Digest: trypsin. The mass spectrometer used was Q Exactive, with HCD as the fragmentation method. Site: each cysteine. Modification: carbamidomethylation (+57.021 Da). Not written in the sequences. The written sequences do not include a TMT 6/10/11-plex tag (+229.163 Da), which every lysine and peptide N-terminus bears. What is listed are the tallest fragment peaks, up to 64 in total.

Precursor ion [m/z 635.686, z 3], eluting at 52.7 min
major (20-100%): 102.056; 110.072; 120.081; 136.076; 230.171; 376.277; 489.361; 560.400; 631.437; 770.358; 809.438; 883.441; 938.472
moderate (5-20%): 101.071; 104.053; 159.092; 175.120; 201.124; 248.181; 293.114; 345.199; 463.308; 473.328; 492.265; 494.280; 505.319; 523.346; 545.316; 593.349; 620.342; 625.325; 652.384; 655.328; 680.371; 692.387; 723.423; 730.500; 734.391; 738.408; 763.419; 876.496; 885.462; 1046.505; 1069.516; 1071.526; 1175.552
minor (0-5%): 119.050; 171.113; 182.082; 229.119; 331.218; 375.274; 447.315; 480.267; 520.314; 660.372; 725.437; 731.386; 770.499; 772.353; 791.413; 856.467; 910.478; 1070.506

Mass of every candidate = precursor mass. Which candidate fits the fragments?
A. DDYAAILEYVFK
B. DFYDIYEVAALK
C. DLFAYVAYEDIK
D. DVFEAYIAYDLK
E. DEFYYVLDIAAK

Option B. Ion types: b and y; matched: 4 for A, 12 for B, 3 for C, 6 for D and 5 for E.

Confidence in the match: 99%
Peak labels:
376.277 y1
489.361 y2
560.400 y3
631.437 y4
730.500 y5
345.199 b1
492.265 b2
655.328 b3
770.358 b4
883.441 b5
1046.505 b6
1175.552 b7
171.113 int. VA
201.124 int. DI-CO
229.119 int. DI
293.114 int. YE
102.056 immonium E
120.081 immonium F
136.076 immonium Y
230.171 whole tag